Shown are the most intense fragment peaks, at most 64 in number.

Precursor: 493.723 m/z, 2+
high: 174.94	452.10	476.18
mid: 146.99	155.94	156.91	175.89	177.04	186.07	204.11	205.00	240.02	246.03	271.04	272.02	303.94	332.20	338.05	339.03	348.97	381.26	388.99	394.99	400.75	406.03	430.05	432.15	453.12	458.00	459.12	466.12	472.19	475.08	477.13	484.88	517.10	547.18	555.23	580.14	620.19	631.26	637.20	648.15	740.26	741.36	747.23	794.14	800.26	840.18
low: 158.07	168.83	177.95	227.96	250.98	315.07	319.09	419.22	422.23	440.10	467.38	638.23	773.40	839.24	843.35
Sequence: EGYGQNYR, very strong, 99%
PTMs: none
Monoisotopic mass: 985.4254 Da
Bond coverage: 6 of 7
Source protein: DNA-binding transcriptional activator MhpR (mhpR, P77569)
Protein positions: 195-202
Annotated peaks:
m/z 174.94: y1
m/z 319.09: y5(2+)
m/z 338.05: y2
m/z 388.99: b4-H2O
m/z 400.75: y6(2+)
m/z 452.10: y3
m/z 453.12: y3 M+1
m/z 484.88: parent-H2O(2+)
m/z 517.10: b5-H2O
m/z 580.14: y4
m/z 620.19: y5-NH3
m/z 637.20: y5
m/z 638.23: y5 M+1
m/z 794.14: b7-H2O
m/z 800.26: y6

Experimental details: The analysed material came from Escherichia coli. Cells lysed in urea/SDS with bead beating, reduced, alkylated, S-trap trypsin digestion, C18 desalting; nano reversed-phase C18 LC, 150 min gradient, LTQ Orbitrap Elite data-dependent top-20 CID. The sample: material: cells. Proteolytic enzyme: trypsin. Acquisition: CID on LTQ Orbitrap Elite. Expect fragment mass errors of up to 0.5 m/z.